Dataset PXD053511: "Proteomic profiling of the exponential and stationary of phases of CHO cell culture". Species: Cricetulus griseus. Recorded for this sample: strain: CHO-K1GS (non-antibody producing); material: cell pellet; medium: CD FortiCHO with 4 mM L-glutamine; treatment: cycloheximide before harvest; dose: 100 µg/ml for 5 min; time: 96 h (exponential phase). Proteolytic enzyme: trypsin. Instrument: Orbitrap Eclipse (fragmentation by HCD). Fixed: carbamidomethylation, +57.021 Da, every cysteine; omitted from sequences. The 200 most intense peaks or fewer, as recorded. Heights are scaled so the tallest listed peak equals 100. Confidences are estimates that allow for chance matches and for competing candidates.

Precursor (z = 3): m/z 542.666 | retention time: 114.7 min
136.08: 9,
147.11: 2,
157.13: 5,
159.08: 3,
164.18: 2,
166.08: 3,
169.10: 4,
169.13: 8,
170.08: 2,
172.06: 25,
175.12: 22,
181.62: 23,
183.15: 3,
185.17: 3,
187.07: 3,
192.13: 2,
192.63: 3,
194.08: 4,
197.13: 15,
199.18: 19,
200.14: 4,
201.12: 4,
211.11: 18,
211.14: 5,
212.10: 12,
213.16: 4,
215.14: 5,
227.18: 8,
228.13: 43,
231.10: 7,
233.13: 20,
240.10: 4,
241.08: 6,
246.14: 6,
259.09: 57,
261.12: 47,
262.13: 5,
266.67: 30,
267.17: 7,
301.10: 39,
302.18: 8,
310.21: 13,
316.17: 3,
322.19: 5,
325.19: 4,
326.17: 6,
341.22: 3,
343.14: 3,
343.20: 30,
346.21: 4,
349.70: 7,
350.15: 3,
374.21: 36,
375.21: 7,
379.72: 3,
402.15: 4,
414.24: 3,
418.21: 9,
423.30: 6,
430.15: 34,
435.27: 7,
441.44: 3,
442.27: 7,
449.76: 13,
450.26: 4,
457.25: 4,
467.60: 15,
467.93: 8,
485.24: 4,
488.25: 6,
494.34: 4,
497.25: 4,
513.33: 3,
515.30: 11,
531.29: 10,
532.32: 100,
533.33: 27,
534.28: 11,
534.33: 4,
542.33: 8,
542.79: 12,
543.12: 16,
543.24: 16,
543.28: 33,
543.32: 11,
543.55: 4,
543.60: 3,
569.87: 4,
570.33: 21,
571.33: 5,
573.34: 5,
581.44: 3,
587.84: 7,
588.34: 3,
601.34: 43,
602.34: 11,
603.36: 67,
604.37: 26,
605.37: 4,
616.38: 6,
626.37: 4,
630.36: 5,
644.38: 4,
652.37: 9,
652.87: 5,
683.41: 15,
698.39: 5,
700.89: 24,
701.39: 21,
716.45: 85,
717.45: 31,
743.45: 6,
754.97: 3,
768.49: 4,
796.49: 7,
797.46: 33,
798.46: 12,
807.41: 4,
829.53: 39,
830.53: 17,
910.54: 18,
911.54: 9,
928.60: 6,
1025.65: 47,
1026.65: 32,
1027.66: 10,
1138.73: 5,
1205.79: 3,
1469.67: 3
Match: VQPYLPVIIAPLFR
Probability correct: 0.99
Formula: C81H128N18O17
Monoisotopic mass: 1624.9705 Da
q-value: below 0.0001
Precursor neutral mass: 1624.976 Da
Order not shown by the fragments: V1-Q2
Assignments: 136.08 (immonium Y); 169.10 (int. AP); 169.13 (int. PV-28); 175.12 (y1); 183.15 (int. LP-28); 185.17 (int. VI-28); 197.13 (int. PV); 199.18 (int. II-28); 200.14 (a2); 211.11 (b2-17); 211.14 (int. LP); 213.16 (int. VI); 227.18 (int. II); 228.13 (b2); 233.13 (int. PY-28); 261.12 (int. PY); 262.13 (int. PY isotope); 266.67 (y4^2+); 267.17 (y4^2+ isotope); 302.18 (y5^2+); 310.21 (int. LPV); 322.19 (y2); 325.19 (b3); 374.21 (int. PYL); 375.21 (int. PYL isotope); 423.30 (int. LPVI); 435.27 (y3); 488.25 (b4); 494.34 (int. PVIIA); 513.33 (y9^2+); 515.30 (y4-17); 532.32 (y4); 533.33 (y4 isotope); 534.33 (y4 2nd isotope); 569.87 (y10^2+); 570.33 (int. PYLPV); 571.33 (int. PYLPV isotope); 573.34 (a5); 601.34 (b5); 602.34 (b5 isotope); 603.36 (y5); 604.37 (y5 isotope); 605.37 (y5 2nd isotope); 683.41 (int. PYLPVI); 698.39 (b6); 716.45 (y6); 717.45 (y6 isotope); 797.46 (b7); 798.46 (b7 isotope); 829.53 (y7); 830.53 (y7 isotope); 910.54 (b8); 911.54 (b8 isotope); 928.60 (y8); 1025.65 (y9); 1026.65 (y9 isotope); 1027.66 (y9 2nd isotope); 1138.73 (y10)